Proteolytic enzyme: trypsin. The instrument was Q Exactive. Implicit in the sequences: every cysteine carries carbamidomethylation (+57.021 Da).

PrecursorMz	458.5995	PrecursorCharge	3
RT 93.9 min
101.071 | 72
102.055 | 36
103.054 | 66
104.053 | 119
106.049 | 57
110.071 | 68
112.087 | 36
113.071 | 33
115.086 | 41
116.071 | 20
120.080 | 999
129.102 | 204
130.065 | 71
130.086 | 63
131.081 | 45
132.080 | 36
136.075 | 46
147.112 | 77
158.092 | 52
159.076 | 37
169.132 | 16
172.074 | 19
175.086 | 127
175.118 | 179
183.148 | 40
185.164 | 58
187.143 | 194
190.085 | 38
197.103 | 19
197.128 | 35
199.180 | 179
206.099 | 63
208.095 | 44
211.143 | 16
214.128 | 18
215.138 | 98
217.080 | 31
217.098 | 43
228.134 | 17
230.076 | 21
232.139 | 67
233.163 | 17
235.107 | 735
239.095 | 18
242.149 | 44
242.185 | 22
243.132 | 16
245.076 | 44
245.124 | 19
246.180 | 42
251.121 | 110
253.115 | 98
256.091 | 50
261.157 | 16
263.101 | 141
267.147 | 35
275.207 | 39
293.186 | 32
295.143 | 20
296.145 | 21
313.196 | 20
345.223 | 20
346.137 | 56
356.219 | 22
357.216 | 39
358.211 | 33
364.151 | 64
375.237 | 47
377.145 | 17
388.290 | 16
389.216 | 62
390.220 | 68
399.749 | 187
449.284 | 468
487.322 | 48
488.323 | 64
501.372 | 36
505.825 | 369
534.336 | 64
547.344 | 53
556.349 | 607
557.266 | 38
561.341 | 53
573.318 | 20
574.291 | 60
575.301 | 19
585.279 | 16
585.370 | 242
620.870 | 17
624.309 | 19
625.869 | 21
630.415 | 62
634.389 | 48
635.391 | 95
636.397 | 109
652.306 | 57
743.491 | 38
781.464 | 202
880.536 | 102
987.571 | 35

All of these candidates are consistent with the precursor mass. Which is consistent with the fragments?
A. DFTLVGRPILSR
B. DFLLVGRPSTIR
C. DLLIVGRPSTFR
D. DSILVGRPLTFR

Best fit: A
Matched b and y ion counts: 11 for A, 3 for B, 1 for C and 1 for D.

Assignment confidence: 99%
Ions assigned:
- 112.087: Imm-R-NH3
- 120.080: Imm-F
- 158.092: y1-NH3
- 175.118: y1
- 183.148: int(PI-CO)
- 187.143: int(TL-CO)
- 197.128: int(TL-H2O)
- 211.143: int(PI)
- 214.128: int(GR)
- 215.138: int(TL)
- 235.107: a2
- 245.124: y2-NH3
- 263.101: b2
- 293.186: y5²⁺
- 313.196: int(VGR)
- 346.137: b3-H2O
- 358.211: y3-NH3
- 364.151: b3
- 375.237: y3
- 399.749: y7²⁺
- 449.284: y8²⁺
- 488.323: y4
- 505.825: y9²⁺
- 547.344: y10-H2O²⁺
- 556.349: y10²⁺
- 585.370: y5
- 781.464: y7-NH3
- 880.536: y8-NH3